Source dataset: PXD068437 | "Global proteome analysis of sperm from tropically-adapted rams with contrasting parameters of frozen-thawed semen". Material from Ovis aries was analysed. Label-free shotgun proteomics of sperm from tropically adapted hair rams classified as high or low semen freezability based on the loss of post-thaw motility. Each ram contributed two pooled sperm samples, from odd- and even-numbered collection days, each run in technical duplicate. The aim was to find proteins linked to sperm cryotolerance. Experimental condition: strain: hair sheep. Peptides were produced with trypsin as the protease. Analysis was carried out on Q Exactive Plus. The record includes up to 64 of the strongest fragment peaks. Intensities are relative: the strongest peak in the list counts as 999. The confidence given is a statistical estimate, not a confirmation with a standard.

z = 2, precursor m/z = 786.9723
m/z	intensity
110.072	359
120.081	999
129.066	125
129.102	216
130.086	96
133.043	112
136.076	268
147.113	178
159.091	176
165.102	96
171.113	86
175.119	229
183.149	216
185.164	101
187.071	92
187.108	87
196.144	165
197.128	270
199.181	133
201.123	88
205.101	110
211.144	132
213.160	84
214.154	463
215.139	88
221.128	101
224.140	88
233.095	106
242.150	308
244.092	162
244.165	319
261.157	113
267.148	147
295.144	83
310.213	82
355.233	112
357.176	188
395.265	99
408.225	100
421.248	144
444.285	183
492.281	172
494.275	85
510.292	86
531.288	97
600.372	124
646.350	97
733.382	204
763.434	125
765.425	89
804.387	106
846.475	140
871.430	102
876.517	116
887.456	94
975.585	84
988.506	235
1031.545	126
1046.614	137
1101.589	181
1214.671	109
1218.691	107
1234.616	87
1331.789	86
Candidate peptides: {"QILTAAVLYGVSLPK": "confident"}
Formula: C74H125N17O20 | Precursor mass error: +0.9 ppm | Measured neutral mass: 1571.930 Da
Annotation:
- 147.11: y1
- 244.17: y2
- 444.29: y4
- 600.37: y6
- 763.43: y7
- 876.52: y8
- 975.59: y9
- 1046.61: y10
- 1218.69: y12
- 1331.79: y13
- 242.15: b2
- 355.23: b3
- 129.10: y1-H2O
- 130.09: y1-NH3
- 224.14: b2-H2O
- 510.29: b5-NH3
- 214.15: a2
- 136.08: immonium Y